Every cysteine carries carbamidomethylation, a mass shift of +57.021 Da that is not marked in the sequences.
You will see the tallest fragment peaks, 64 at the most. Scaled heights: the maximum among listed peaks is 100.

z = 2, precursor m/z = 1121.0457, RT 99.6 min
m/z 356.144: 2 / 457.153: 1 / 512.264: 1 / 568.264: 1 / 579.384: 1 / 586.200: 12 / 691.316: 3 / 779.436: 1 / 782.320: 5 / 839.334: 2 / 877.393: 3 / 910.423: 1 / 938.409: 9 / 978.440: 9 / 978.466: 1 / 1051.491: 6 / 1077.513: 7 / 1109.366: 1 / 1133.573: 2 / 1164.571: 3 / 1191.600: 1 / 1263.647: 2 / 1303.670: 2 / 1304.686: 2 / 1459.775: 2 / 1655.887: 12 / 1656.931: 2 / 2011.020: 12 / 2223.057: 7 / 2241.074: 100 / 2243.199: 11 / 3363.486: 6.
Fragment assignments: 691.316 is y6; 877.393 is y7 +W; 978.440 is y8 +T; 1077.513 is y9 +V; 1303.670 is y11 +LI; 1459.775 is y13 +GV; 1655.887 is y15 +PV; 2011.020 is y18 +PEE; 457.153 is b4; 586.200 is b5 +E; 782.320 is b7 +PV; 839.334 is b8 +G; 938.409 is b9 +V; 1051.491 is b10 +L; 1164.571 is b11 +I; 1263.647 is b12 +V; 2241.074 is p; 356.144 is internal PEE; 579.384 is internal PVGVLI
Ranking:
1) DDPEEPVGVLIVTWENMAAR 99%
Mods: none; Chemical formula: C98H153N25O33S; Precursor mass error: -0.7 ppm; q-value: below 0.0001

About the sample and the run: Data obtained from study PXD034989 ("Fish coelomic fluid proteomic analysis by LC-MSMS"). The digestion used trypsin. What were the spectra measured on? timsTOF Pro.